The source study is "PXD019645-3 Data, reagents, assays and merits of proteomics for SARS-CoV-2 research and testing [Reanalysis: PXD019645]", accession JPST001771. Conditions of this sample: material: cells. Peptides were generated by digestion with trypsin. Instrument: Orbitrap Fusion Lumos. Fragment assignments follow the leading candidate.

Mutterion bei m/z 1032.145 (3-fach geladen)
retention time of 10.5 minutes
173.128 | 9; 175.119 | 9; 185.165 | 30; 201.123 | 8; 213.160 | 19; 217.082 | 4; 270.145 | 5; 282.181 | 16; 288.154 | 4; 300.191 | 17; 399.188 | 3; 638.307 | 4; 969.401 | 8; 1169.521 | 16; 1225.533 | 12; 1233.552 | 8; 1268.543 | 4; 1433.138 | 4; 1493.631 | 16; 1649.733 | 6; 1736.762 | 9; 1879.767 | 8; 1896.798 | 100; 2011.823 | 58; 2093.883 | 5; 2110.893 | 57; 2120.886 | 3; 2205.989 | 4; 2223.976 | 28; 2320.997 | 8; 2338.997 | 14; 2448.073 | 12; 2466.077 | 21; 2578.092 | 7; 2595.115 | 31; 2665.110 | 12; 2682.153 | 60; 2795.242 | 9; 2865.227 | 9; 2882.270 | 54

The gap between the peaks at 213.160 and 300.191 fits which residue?
The gap comes to 87.031. The residue that fits is serine (S), residue mass 87.032.

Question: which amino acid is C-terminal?
Arginine, R.

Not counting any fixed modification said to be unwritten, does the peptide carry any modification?
Reportable modification: yes; carbamidomethylation on C12 and carbamidomethylation on C21.

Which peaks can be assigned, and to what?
{"175.119": "y1 +R", "638.307": "y6", "969.401": "y9 +GC(cam)N", "1493.631": "y14", "1649.733": "y15 +R", "1736.762": "y16 +S", "1896.798": "y17 +C(cam)", "2011.823": "y18 +D", "2110.893": "y19 +V", "2223.976": "y20 +L", "1169.521": "y21++ +N", "2466.077": "y22 +Q", "1233.552": "y22++", "2595.115": "y23 +E", "2682.153": "y24 +S", "2795.242": "y25 +L", "2882.270": "y26 +S", "213.160": "b2 +LV", "300.191": "b3 +S", "1879.767": "y17-NH3", "2093.883": "y19-NH3", "2320.997": "y21-NH3", "2448.073": "y22-H2O", "2578.092": "y23-NH3", "2665.110": "y24-NH3", "2865.227": "y26-NH3", "282.181": "b3-H2O", "185.165": "a2", "173.128": "int. SL-CO", "201.123": "int. SL", "217.082": "int. SE", "270.145": "int. SLS-H2O", "288.154": "int. SLS"}

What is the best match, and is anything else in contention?
LVSLSEQNLVDC(cam)SRPQGNQGC(cam)NGGFMAR
Certainty: very high, 99%